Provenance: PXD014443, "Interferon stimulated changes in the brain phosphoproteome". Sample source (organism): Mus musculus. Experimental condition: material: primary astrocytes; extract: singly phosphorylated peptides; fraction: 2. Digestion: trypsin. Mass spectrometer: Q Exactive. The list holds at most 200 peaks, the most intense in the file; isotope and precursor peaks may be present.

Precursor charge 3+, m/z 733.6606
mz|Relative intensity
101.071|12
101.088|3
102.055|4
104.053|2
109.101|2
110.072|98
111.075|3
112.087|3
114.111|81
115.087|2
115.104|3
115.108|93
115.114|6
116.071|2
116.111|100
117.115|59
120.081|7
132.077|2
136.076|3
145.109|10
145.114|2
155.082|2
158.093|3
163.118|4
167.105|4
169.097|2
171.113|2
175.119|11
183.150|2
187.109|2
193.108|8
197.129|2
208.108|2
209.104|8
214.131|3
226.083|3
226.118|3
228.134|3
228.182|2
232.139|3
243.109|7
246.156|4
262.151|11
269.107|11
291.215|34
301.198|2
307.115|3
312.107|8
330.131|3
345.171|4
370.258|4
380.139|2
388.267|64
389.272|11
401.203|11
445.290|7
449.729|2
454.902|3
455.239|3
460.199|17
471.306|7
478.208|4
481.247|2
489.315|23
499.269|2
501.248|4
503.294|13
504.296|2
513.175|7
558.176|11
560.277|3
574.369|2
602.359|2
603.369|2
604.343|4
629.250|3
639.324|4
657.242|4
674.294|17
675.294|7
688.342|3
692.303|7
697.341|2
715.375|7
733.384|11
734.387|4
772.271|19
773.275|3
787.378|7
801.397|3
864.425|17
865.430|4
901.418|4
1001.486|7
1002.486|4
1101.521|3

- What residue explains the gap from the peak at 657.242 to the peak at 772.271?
  Difference 115.029, in line with aspartate (D) (residue mass 115.027).

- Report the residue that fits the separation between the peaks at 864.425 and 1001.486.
  The gap equals 137.061 and corresponds to histidine (H), which has a residue mass of 137.059.

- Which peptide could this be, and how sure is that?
  [+144.1021]-S[+79.9663]MDVDLNQAHMEDTPK[+144.1021]
ID confidence: secure

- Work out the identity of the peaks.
  101.071 immonium Q, 102.055 immonium E, 104.053 immonium M, 110.072 immonium H, 111.075 immonium H iso1, 114.111 reporter ion, 115.104 reporter ion, 115.108 reporter ion, 115.114 reporter ion, 116.111 reporter ion, 117.115 reporter ion, 145.109 tag ion, 209.104 internal AH, 228.134 internal LN, 243.109 internal NQ, 269.107 internal HM, 291.215 y1, 312.107 b1, 330.131 internal DVD, 345.171 b2-H3PO4, 370.258 y2-H2O, 388.267 y2, 389.272 y2 iso1, 460.199 b3-H3PO4, 471.306 y3-H2O, 489.315 y3, 501.248 y7²⁺, 513.175 internal HMED, 558.176 b3, 604.343 y4, 629.250 a4, 657.242 b4, 674.294 b5-H3PO4, 675.294 b5-H3PO4 iso1, 715.375 y5-H2O, 772.271 b5, 773.275 b5 iso1, 787.378 b6-H3PO4, 864.425 y6, 865.430 y6 iso1, 901.418 b7-H3PO4, 1001.486 y7, 1002.486 y7 iso1